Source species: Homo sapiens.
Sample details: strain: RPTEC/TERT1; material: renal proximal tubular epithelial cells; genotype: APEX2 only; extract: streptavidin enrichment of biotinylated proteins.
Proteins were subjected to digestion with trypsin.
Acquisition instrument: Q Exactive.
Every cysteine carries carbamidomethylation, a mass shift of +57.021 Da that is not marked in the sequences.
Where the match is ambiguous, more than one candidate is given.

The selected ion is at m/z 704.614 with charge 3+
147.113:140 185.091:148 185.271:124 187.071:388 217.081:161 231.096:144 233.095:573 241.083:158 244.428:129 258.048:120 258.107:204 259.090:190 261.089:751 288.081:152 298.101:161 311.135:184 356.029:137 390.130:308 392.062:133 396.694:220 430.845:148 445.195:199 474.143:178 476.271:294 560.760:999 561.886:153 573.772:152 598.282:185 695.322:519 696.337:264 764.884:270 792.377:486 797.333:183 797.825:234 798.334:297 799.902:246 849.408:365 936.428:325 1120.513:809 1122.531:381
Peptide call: MEEEGEDGDPSSGPPGPCHK (99%)
Modifications: only the fixed ones
Calculated mass: 2110.8208 Da
Explained intensity: 63%
Stretches of unproven order: M1-E2, G5-D9, P10-S11, G16-H19
Explained peaks:
147.113	y1+
185.091	internal PS
187.071	internal EG
231.096	internal EE-CO
233.095	a2+
241.083	internal EE-H2O
259.090	internal EE
261.089	b2+
288.081	internal DGD
390.130	b3+
396.694	y7++
560.760	y11++
598.282	y5+
695.322	y6+
792.377	y7+
797.333	y16++
849.408	y8+
936.428	y9+
1120.513	y11+